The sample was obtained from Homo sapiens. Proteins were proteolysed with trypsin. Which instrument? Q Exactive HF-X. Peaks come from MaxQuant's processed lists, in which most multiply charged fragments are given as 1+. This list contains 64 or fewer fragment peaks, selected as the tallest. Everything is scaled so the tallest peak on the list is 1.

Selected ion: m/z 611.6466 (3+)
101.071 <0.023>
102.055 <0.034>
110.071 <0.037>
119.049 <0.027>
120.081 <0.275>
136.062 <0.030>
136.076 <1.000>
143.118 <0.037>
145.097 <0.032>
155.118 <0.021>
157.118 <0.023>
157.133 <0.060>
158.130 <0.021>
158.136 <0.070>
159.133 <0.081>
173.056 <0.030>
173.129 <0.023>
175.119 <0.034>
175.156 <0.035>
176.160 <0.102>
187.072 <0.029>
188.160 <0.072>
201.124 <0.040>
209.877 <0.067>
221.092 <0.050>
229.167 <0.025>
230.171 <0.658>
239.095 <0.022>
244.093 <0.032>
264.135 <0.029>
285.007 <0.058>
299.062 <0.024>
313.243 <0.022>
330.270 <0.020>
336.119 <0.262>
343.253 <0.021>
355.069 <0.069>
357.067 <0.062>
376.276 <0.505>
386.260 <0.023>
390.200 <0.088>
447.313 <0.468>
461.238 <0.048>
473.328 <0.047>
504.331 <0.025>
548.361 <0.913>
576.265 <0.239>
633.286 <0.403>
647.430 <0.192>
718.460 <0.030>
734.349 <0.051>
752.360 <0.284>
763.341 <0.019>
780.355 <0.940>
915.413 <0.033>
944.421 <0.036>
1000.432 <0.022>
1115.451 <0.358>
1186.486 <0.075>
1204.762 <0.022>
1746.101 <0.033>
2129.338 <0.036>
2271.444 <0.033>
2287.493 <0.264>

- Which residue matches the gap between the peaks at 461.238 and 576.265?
  A residue mass of 115.027, that of aspartate (D), matches the observed gap of 115.027.

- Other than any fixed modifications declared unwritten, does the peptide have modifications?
  Modified: yes (a TMT 6/10/11-plex tag on the N-terminus, carbamidomethylation on C1 and a TMT 6/10/11-plex tag on K13).

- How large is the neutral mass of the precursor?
  The expression (m/z − 1.00728) × 3 evaluates to 1831.918 Da.

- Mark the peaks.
  120.081 -> imm. F | 136.076 -> imm. Y | 173.056 -> int. DG | 173.129 -> int. VT-CO | 187.072 -> int. AD | 201.124 -> int. VT | 221.092 -> int. YG | 230.171 -> tag ion | 244.093 -> int. ADG | 336.119 -> int. YGD | 376.276 -> y1 | 390.200 -> b1 | 447.313 -> y2 | 461.238 -> b2 | 548.361 -> y3 | 576.265 -> b3 | 633.286 -> b4 | 647.430 -> y4 | 718.460 -> y5 | 752.360 -> a5 | 780.355 -> b5 | 1000.432 -> b7

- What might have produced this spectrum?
  (tmt)-C(cam)ADGFYGDAVTAK(tmt)
Chance of being right: 99%

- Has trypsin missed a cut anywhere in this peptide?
  Missed sites: 0.

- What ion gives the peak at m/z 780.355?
  The annotation at m/z 780.355 is b5, which stands for the first 5 residues (CADGF), charge 1+.